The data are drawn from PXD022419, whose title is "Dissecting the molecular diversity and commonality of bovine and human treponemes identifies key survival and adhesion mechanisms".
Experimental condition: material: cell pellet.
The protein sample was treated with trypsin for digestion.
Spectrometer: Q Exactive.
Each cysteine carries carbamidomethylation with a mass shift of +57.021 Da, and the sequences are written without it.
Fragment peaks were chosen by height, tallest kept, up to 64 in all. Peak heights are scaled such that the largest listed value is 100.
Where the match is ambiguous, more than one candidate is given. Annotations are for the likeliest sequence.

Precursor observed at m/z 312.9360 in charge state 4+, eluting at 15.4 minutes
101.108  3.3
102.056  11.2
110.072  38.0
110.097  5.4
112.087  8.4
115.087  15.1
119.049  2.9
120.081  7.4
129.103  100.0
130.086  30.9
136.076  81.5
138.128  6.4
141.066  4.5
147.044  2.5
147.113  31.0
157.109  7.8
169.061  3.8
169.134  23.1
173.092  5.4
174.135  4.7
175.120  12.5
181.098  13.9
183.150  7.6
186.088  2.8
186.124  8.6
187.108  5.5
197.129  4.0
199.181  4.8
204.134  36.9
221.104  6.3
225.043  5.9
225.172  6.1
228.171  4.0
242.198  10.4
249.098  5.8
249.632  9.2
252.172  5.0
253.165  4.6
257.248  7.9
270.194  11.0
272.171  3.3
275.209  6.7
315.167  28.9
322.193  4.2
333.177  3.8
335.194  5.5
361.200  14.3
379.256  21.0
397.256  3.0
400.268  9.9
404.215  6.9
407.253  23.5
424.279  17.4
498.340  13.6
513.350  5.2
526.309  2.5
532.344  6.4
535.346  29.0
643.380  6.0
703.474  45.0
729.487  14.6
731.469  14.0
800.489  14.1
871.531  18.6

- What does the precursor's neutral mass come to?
  1247.715 Da = 4 × (m/z − 1.00728).

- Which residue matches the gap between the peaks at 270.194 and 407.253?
  Difference 137.059, in line with histidine (H) (residue mass 137.059).

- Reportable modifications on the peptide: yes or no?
  No reportable modification.

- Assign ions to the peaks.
  Imm-K 101.108, Imm-E 102.056, Imm-H 110.072, Imm-R-NH3 112.087, y1-H2O 129.103, y1-NH3 130.086, y1 147.113, y2-H2O 186.124, y2-NH3 187.108, y2 204.134, a2 242.198, b2-NH3 253.165, b2 270.194, y3-H2O 315.167, y3 333.177, a3 379.256, y4 404.215, b3 407.253, b4 535.346, a6 703.474, b6 731.469

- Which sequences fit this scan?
  RIHKPVNAEGK
Confidence: high

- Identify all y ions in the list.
  y1, y2, y3 and y4.

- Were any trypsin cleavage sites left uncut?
  The sequence shows 1: after R1.

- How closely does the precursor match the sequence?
  The error is +4.0 ppm relative to the theoretical m/z of 312.9347.